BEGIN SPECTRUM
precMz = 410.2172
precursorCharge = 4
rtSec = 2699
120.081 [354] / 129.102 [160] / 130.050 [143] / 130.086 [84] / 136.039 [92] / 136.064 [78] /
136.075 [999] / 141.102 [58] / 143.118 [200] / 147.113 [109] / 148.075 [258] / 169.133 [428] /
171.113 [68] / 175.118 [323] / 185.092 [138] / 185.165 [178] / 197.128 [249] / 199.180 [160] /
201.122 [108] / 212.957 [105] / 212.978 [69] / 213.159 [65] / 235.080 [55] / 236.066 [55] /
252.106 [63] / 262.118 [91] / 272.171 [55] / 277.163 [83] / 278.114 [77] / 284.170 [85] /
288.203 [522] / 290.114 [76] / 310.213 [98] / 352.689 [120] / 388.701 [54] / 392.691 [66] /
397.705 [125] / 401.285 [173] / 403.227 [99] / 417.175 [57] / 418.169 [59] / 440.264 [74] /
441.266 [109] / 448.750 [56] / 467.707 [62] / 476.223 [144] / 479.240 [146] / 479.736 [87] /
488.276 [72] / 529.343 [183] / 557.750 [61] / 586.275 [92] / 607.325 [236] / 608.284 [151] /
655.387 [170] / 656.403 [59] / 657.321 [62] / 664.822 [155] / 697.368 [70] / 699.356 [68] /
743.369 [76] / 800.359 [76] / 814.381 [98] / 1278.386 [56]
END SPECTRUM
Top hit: PVILTYHDIGMNHK
Estimated confidence: 0.99
Formula: C74H116N20O20S
Mass error: +0.1 ppm
Bonds covered: 10 of 13
Protein match: Protein NDRG1 (NDRG1, Q3SYX0)
Position in protein: 57-70
Taxon: Bos taurus
Neutral mass: 1636.840 Da
Peak assignments: 147.11: y1+; 284.17: y2+; 586.28: y5+; 699.36: y6+; 814.38: y7+; 476.22: y8++; 557.75: y9++; 608.28: y10++; 664.82: y11++; 197.13: b2+; 310.21: b3+; 129.10: y1-H2O+; 130.09: y1-NH3+; 467.71: y8-NH3++; 169.13: a2+; 417.18: internal DIGM; 136.08: imm Y

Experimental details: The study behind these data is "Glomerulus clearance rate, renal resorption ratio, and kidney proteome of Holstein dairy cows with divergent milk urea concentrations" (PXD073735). Organism of origin: Bos taurus. Recorded for this sample: strain: German Holstein; material: kidney cortex and medulla; medium: total mixed ration, 15% crude protein. Protease used: trypsin. Data were collected on Q Exactive HF.